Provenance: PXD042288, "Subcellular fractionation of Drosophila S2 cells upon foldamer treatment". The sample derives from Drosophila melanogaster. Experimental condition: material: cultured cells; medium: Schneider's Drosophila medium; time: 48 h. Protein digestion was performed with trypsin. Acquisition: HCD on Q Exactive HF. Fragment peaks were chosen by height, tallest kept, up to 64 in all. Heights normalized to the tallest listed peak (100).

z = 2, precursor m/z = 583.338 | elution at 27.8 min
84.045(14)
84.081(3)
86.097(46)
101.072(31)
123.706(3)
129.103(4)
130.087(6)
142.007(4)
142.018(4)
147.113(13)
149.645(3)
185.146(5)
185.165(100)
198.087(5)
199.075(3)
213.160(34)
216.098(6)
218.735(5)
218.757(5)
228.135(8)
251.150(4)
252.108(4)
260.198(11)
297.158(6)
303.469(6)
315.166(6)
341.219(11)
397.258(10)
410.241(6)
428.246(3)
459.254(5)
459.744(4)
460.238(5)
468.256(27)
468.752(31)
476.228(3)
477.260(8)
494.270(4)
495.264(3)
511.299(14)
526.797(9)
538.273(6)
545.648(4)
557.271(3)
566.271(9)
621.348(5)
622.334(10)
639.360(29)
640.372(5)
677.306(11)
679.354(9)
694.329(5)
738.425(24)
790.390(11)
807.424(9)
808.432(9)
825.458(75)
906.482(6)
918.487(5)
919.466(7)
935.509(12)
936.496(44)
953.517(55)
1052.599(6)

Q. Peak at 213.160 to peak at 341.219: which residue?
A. With a residue mass of 128.059, glutamine (Q) matches the gap of 128.059.

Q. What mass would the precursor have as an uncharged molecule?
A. With 1.00728 as the proton mass, (m/z − 1.00728) × 2 = 1164.661 Da.

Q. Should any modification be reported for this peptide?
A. No, none.

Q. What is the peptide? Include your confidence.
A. LVQSVQNHIK [99%]

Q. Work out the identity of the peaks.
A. 84.045 (imm. Q-NH3), 84.081 (imm. K-NH3), 86.097 (imm. L/I), 101.072 (imm. Q), 129.103 (y(1)-H2O), 130.087 (y(1)-NH3), 147.113 (y(1)), 185.165 (a(2)), 198.087 (int. QS-H2O), 213.160 (b(2)), 216.098 (int. QS), 228.135 (int. VQ), 251.150 (int. HI), 252.108 (int. NH), 260.198 (y(2)), 297.158 (int. VQS-H2O), 315.166 (int. VQS), 341.219 (b(3)), 397.258 (y(3)), 410.241 (b(4)-H2O), 428.246 (b(4)), 468.256 (y(8)-H2O++), 468.752 (y(8)-NH3++), 477.260 (y(8)++), 494.270 (y(4)-NH3), 511.299 (y(4)), 526.797 (y(9)++), 622.334 (y(5)-NH3), 639.360 (y(5)), 738.425 (y(6)), 808.432 (y(7)-NH3), 825.458 (y(7)), 906.482 (b(8)), 935.509 (y(8)-H2O), 936.496 (y(8)-NH3), 953.517 (y(8))

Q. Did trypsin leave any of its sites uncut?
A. Zero missed sites.

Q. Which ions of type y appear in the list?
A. y1, y2, y3, y4, y5, y6, y7, y8 and y9.